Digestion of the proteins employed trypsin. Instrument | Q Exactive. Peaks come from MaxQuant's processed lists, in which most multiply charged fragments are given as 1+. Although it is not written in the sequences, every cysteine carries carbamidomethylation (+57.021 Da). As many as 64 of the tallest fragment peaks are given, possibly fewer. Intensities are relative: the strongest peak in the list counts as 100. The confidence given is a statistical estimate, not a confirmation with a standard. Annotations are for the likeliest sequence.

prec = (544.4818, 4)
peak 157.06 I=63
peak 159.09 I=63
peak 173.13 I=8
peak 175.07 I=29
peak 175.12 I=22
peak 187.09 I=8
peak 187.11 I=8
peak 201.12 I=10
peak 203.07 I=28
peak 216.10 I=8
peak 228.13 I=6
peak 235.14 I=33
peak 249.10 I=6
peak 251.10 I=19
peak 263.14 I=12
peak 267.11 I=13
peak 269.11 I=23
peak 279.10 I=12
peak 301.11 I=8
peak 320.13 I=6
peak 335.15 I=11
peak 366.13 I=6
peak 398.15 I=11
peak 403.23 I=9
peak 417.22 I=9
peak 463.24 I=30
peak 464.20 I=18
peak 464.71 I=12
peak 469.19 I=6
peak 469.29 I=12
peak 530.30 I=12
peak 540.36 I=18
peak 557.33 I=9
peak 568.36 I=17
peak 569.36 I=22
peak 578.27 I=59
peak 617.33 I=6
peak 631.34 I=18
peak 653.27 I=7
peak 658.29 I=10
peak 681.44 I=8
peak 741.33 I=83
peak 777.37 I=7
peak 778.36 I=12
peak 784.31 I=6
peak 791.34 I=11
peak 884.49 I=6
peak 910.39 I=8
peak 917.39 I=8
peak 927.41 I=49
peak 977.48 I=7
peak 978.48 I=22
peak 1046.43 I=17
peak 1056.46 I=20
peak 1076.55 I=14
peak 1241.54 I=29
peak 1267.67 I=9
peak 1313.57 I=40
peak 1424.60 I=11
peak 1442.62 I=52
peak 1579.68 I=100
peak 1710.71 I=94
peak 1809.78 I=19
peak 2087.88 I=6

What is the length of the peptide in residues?
It contains 16 residues.

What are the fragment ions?
175.12 = y(1), 335.15 = y(2), 463.24 = y(3), 578.27 = y(4), 741.33 = y(5), 927.41 = y(6), 1056.46 = y(7), 1313.57 = y(9), 1442.62 = y(10), 1579.68 = y(11), 1710.71 = y(12), 1809.78 = y(13), 658.29 = y(14)+++, 2087.88 = y(15), 203.07 = b(2), 910.39 = y(6)-NH3, 1424.60 = y(10)-H2O, 175.07 = a(2), 235.14 = internal-YV-CO, 249.10 = internal-HE-H2O, 251.10 = internal-DY-CO, 263.14 = internal-YV, 267.11 = internal-HE, 269.11 = internal-MH, 279.10 = internal-DY, 398.15 = internal-MHE, 469.19 = internal-MHEA, 159.09 = W immonium

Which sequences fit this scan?
1) SDYVMHEAWEWYDKCR (very high)

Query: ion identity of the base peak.
The ion at m/z 1579.68 is y(11), corresponding to the last 11 residues (HEAWEWYDKCR), charge 1+.